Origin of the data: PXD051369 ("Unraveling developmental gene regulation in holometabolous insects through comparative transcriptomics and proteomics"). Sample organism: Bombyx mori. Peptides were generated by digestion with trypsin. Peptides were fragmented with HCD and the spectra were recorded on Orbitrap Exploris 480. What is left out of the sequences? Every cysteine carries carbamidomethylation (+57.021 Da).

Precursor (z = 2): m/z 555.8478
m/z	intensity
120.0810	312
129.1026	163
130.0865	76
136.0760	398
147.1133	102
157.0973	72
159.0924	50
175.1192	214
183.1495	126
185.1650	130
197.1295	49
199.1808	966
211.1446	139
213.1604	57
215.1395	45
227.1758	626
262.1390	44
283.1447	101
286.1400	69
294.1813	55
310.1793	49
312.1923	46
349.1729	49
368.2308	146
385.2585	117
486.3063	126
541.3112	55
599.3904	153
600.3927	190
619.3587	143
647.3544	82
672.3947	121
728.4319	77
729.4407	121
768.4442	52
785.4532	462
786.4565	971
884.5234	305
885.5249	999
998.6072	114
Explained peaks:
mz,ion
175.1192,y1+
199.1808,a2+
227.1758,b2+
286.1400,VGE internal
294.1813,LTP-H2O internal
312.1923,LTP internal
368.2308,y3-NH3+
385.2585,y3+
486.3063,y4+
599.3904,y5+
728.4319,y6+
785.4532,y7+
884.5234,y8+
Call: LLVGELTPIR (0.99)
Formula: C51H91N13O14 | Theoretical neutral mass: 1109.6808 Da | Explained intensity: 41% | Cleavages seen: 7 of 9 | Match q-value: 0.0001 | Protein: ATP-binding cassette sub-family F member 1 (101746856, A0A8R2ANH0) | Protein positions: 724-733 | Organism: Bombyx mori | Residues the ladder does not order: P8-I9